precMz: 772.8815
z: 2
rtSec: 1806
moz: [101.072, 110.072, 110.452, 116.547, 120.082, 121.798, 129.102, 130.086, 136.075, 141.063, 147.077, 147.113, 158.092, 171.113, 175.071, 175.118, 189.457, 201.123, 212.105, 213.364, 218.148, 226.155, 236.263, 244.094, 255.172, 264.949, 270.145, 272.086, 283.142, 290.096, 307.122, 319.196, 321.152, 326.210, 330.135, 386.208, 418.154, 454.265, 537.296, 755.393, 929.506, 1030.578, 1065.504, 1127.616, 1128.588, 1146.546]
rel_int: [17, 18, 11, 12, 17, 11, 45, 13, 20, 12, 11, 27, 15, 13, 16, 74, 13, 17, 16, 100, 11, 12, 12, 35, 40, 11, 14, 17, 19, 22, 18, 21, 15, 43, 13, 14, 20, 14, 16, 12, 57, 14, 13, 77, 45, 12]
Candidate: SSDQPTPASVAETVR [highly likely, 90%]
PTMs: none
Molecular formula: C63H105N19O26
Monoisotopic mass: 1543.7478 Da
Error: +0.4 ppm
Intensity explained: 32%
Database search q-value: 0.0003
Order not fixed by the main ion series: P5-T6, P7-V14
Peak identities: y1 = 175.12, y9 = 929.51, y11 = 1127.62, b2 = 175.07, b3 = 290.10, b4 = 418.15, y1-17 = 158.09, b3-18 = 272.09, a2 = 147.08, internal-TPA = 270.15, Imm-Q = 101.07

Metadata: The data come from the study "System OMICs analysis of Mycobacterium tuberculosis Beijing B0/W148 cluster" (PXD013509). The sample was prepared from Mycobacterium tuberculosis. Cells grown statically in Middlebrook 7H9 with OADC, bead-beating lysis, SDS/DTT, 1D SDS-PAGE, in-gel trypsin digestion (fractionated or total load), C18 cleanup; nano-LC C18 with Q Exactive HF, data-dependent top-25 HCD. Sample conditions: material: cells; medium: Middlebrook 7H9 with OADC; extract: whole-cell lysate, in-gel trypsin digest. Digestion was done with trypsin.